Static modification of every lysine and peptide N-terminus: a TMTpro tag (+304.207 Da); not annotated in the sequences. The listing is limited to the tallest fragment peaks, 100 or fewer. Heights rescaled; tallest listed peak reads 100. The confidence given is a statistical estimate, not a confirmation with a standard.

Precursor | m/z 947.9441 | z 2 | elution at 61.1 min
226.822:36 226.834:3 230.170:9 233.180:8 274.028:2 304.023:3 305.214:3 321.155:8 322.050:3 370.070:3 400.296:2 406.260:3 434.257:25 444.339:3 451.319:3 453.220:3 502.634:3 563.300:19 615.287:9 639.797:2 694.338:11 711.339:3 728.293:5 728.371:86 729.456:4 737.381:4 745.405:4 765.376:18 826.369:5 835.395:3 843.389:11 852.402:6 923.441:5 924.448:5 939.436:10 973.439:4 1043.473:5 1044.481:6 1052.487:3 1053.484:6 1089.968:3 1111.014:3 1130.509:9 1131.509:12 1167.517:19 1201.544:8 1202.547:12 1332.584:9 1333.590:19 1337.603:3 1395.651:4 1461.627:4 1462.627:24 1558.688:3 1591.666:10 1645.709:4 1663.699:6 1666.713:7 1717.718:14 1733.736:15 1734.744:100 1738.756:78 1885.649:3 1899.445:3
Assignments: {"tag ion": 305.214, "y2-NH3": 321.155, "a1": 406.260, "b1": 434.257, "b2": 563.300, "y5": 615.287, "b3": 694.338, "y6-NH3": 711.339, "y6": 728.371, "a4": 737.381, "b4": 765.376, "y7-NH3": 826.369, "y7": 843.389, "b5": 852.402, "b6": 923.441, "b6+i": 924.448, "parent-NH3^2": 939.436, "y9": 1043.473, "b7": 1052.487, "y10": 1130.509, "y10+i": 1131.509, "b8": 1167.517, "y11": 1201.544, "y12": 1332.584, "b10": 1337.603, "y13": 1461.627}
Proposed peptides:
1) EEMASAEDLGGYYR: 99%
Modified residues: only the fixed ones | Formula: C75[13C]7H124N18[15N]2O29S | Bond coverage: 10 of 13 | Source protein: UDP-glucose 4-epimerase (capE, Q6MME2) | Species: Bdellovibrio bacteriovorus

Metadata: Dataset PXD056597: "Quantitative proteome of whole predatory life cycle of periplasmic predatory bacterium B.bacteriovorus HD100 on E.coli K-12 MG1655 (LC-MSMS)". Organism(s): Bdellovibrio bacteriovorus HD100. Digestion: trypsin. Mass spectrometer used: Orbitrap Fusion Lumos.